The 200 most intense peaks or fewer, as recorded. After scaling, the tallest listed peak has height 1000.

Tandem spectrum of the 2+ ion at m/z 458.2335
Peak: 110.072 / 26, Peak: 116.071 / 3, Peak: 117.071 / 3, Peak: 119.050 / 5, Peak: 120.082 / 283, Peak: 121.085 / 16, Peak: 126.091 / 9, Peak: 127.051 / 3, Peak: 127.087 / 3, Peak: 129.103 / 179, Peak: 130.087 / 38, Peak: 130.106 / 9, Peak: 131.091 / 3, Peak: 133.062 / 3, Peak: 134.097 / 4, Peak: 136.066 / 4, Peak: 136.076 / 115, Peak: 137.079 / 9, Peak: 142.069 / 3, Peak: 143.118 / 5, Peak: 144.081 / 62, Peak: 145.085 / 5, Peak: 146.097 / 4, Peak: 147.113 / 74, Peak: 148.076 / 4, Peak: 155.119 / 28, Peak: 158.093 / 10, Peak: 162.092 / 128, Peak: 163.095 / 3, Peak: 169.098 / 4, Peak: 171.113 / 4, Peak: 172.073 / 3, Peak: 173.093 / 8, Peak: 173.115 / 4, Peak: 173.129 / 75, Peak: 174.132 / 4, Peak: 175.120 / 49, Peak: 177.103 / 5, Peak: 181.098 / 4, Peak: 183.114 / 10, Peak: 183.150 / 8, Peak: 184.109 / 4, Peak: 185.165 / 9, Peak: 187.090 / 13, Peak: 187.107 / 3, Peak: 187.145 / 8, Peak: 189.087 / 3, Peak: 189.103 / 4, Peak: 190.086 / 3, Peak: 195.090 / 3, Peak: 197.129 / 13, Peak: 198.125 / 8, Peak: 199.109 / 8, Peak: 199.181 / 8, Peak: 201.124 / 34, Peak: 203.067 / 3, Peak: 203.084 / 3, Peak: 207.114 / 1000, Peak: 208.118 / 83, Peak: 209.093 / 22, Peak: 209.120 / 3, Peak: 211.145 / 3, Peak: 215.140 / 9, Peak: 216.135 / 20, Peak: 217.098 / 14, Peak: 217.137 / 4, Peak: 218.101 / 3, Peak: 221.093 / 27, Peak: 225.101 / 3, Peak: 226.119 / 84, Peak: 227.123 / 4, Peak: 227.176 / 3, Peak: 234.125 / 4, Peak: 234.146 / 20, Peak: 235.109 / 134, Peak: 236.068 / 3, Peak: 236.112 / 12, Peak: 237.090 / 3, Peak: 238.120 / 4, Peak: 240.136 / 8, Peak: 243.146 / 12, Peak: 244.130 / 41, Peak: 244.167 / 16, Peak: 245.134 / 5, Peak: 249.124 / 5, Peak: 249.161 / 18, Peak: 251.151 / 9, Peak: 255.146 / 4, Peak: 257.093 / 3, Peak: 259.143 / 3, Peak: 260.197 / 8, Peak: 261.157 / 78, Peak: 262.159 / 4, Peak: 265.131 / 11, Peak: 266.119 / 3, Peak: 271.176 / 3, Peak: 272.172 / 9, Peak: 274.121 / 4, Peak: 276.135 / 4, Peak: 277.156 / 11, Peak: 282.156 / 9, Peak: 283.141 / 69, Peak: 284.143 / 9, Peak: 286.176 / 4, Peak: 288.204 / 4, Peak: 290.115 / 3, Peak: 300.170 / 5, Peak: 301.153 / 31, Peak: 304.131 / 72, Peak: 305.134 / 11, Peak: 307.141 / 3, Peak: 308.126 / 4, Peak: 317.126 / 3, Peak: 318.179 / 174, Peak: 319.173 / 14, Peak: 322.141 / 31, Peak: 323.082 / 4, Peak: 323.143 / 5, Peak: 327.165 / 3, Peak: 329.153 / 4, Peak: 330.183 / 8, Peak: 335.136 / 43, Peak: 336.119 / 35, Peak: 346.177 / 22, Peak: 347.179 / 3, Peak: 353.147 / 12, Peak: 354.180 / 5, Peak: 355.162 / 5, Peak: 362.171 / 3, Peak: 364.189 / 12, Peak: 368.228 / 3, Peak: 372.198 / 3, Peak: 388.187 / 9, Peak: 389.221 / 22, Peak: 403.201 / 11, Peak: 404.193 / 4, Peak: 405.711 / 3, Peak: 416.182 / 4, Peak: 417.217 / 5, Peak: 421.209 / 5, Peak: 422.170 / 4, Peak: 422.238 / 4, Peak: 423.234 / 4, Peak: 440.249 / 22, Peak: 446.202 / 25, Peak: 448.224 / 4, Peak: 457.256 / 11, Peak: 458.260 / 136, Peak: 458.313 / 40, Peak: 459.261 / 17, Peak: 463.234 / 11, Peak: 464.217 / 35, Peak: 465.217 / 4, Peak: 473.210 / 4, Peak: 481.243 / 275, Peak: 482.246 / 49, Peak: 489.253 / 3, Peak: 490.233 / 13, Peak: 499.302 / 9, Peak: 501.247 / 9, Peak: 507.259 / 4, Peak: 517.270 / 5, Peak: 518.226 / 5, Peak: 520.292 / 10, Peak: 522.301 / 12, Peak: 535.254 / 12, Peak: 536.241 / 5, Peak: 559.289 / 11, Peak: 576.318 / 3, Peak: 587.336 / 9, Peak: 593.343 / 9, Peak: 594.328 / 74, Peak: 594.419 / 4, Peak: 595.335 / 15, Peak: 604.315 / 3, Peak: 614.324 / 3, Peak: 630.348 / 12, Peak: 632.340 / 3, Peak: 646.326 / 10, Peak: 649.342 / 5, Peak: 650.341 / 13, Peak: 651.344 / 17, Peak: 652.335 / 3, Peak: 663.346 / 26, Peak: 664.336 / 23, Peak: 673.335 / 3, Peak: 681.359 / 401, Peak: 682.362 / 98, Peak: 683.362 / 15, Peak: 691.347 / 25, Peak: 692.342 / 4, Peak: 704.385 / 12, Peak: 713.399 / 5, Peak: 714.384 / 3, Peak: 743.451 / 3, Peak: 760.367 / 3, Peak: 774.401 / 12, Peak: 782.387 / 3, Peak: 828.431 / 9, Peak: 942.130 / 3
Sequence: SFSLYGNK
Confidence in the match: 0.99
Modified residues: none
Calculated mass: 914.4498 Da
Mass error: +2.9 ppm
Precursor neutral mass: 914.452 Da
Stretches of unproven order: none
Annotated peaks: 120.082: Imm-F, 121.085: Imm-F M+1, 129.103: y1-18, 130.087: y1-17, 130.106: y1-18 M+1, 131.091: y1-17 M+1, 136.076: Imm-Y, 137.079: Imm-Y M+1, 147.113: y1, 172.073: internal GN, 173.129: internal SL-28, 174.132: internal SL-28 M+1, 183.114: internal SL-18, 201.124: internal SL, 207.114: a2, 208.118: a2 M+1, 209.120: a2 M+2, 217.098: b2-18, 218.101: b2-18 M+1, 221.093: internal YG, 235.109: b2, 236.112: b2 M+1, 243.146: y2-18, 244.130: y2-17, 245.134: y2-17 M+1, 249.161: internal LY-28, 261.157: y2, 262.159: y2 M+1, 277.156: internal LY, 300.170: y3-18, 301.153: y3-17, 304.131: b3-18, 305.134: b3-18 M+1, 318.179: y3, 322.141: b3, 323.143: b3 M+1, 335.136: internal YGN, 346.177: internal SLY-18, 347.179: internal SLY-18 M+1, 364.189: internal SLY, 405.711: y7-18^2, 417.217: b4-18, 421.209: internal SLYG, 448.224: internal LYGN, 463.234: y4-18, 464.217: y4-17, 465.217: y4-17 M+1, 481.243: y4, 482.246: y4 M+1, 594.328: y5, 595.335: y5 M+1, 663.346: y6-18, 664.336: y6-17, 681.359: y6, 682.362: y6 M+1, 683.362: y6 M+2, 828.431: y7

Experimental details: Source organism: Homo sapiens. Fragmentation: HCD.